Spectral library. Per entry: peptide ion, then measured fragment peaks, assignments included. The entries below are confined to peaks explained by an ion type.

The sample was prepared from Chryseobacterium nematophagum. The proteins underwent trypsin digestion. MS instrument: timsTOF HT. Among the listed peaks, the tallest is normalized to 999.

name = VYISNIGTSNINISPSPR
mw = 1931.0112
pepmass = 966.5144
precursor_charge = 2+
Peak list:
(359.207 28) (y3)
(376.226 38) (b3)
(456.257 306) (y4)
(463.255 36) (b4)
(543.289 700) (y5)
(559.287 101) (b5-H2O)
(560.271 54) (b5-NH3)
(577.300 200) (b5)
(656.377 51) (y6)
(662.390 41) (a6)
(672.378 27) (b6-H2O)
(673.358 54) (b6-NH3)
(678.368 36) (y13^2)
(690.383 378) (b6)
(747.397 65) (b7)
(770.393 27) (y15-NH3^2)
(770.420 278) (y7)
(778.902 38) (y15^2)
(830.436 66) (b8-H2O)
(848.456 67) (b8)
(883.503 78) (y8)
(916.985 37) (y17^2)
(917.474 79) (b9-H2O)
(997.542 89) (y9)
(1084.573 132) (y10)
(1162.611 55) (b11)
(1185.629 52) (y11)
(1242.642 451) (y12)
(1276.649 27) (b12)
(1355.722 34) (y13)
(1389.736 83) (b13)
(1469.758 37) (y14)
(1476.767 52) (b14)
(1556.817 102) (y15)
(1651.866 90) (y16-H2O)
(1669.883 213) (y16)
(1932.024 999) (precursor)
Estimated probability: 0.99